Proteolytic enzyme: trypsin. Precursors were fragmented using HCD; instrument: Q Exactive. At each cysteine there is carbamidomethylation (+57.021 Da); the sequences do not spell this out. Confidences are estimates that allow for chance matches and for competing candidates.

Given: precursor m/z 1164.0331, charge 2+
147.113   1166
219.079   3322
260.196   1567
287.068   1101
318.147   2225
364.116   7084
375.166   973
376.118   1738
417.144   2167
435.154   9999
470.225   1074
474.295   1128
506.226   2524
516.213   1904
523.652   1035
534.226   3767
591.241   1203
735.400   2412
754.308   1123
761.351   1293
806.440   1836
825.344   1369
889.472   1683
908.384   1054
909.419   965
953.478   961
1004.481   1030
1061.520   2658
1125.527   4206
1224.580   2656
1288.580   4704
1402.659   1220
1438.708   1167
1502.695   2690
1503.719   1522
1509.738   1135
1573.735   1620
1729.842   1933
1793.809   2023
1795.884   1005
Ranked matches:
1. SEM(ox)AVGYATLYGDM(ox)AGGFDVLK, probability 0.99
Modified residues: oxidation on M3 and oxidation on M14; Monoisotopic mass: 2326.0497 Da; Precursor mass error: +0.8 ppm; Matched intensity: 84%; Backbone bonds with an ion: 14 of 21; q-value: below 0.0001; Precursor neutral mass: 2326.052 Da; Order not shown by the fragments: S1-M3, T9-L10, G12-D13, G16-F18, D19-V20
Annotation:
147.113 y1
219.079 int. M(ox)A
260.196 y2
318.147 int. M(ox)AV
364.116 b3
417.144 b4-H2O
435.154 b4
470.225 b5-CH4SO
474.295 y4
506.226 a5
516.213 b5-H2O
534.226 b5
591.241 b6
735.400 y7
754.308 b7
806.440 y8
825.344 b8
889.472 y9-CH4SO
908.384 b9-H2O
953.478 y9
1061.520 y11-CH4SO
1125.527 y11
1224.580 y12-CH4SO
1288.580 y12
1502.695 y14
1573.735 y15
1729.842 y17-CH4SO
1793.809 y17